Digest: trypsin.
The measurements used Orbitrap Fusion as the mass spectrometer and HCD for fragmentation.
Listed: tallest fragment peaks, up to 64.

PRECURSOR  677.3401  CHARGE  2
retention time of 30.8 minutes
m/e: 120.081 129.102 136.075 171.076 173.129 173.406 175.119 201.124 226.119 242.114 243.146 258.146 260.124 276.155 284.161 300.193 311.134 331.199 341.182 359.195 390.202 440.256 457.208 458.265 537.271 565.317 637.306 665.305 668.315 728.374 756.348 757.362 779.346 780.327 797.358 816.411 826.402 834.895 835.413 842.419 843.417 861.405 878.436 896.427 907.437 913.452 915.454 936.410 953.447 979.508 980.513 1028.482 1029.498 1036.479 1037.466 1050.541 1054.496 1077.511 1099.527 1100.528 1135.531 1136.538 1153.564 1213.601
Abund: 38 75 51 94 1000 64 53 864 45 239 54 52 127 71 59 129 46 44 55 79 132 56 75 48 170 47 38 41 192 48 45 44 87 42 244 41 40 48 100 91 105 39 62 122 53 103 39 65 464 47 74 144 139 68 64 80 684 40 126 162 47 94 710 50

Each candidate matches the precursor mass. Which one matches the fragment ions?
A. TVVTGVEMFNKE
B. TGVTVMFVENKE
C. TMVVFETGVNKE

The peptide is TVVTGVEMFNKE (A).

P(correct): 99%
Labelled peaks:
- 173.129: a2
- 201.124: b2
- 1153.564: y10
- 1054.496: y9
- 953.447: y8
- 797.358: y6
- 668.315: y5
- 537.271: y4
- 390.202: y3
- 300.193: b3
- 896.427: y7
- 1136.538: y10-NH3
- 779.346: y6-H2O
- 276.155: y2
- 1036.479: y9-H2O
- 1037.466: y9-NH3
- 440.256: b5-H2O
- 243.146: int. NK
- 258.146: y2-H2O
- 458.265: b5
- 780.327: y6-NH3
- 120.081: imm(F)